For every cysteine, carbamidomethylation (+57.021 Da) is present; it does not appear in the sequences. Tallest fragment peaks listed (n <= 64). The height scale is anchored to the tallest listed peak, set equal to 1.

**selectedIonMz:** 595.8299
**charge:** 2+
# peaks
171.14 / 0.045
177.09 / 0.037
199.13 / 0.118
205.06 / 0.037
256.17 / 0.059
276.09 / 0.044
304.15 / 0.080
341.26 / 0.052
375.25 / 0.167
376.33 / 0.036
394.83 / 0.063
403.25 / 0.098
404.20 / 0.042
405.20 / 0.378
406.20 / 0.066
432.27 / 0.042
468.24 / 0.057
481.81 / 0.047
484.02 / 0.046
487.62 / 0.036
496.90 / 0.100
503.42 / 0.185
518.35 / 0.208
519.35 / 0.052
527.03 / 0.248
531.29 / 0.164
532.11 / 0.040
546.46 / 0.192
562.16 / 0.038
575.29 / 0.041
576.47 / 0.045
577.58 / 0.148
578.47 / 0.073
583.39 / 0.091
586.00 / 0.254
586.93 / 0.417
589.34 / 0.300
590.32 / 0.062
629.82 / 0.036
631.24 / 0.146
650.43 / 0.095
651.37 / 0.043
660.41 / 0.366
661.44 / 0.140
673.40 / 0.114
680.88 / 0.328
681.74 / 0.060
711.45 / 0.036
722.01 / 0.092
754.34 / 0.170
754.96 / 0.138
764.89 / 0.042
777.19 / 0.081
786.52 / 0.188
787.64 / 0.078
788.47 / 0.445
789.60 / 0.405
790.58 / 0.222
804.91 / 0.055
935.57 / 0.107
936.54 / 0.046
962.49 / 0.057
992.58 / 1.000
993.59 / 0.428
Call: VVGFQAAITER (confidence 0.99)
Molecular formula: C53H87N15O16
Intensity explained: 61%
Backbone bonds with an ion: 9 of 10
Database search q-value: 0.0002
Taxon: Chlamydomonas reinhardtii
Precursor neutral mass: 1189.645 Da
Marked peaks:
171.14 → a_2
199.13 → b_2
256.17 → b_3
304.15 → y_2
375.25 → a_4
394.83 → y_7²⁺
403.25 → b_4
405.20 → y_3
406.20 → y_3 13C
468.24 → y_8²⁺
496.90 → y_9²⁺
518.35 → y_4
519.35 → y_4 13C
531.29 → b_5
532.11 → b_5 13C
546.46 → y_10²⁺
586.93 → parent-H2O²⁺
589.34 → y_5
590.32 → y_5 13C
660.41 → y_6
661.44 → y_6 13C
673.40 → b_7
786.52 → b_8
787.64 → b_8 13C
788.47 → y_7
935.57 → y_8
936.54 → y_8 13C
992.58 → y_9
993.59 → y_9 13C

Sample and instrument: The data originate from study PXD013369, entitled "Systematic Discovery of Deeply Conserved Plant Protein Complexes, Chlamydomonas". The sample under study is from Chlamydomonas reinhardtii. The sample: run type: fraction series; strain: UTEX 2337 (cell wall-less); material: whole cells; extract: nuclear extract (CelLytic PN kit); method: size exclusion fractionation (BioSep-SEC-s4000), Orbitrap Fusion; fraction: 27. Digestion: trypsin. The fragment scans are low resolution (about ±0.5 m/z).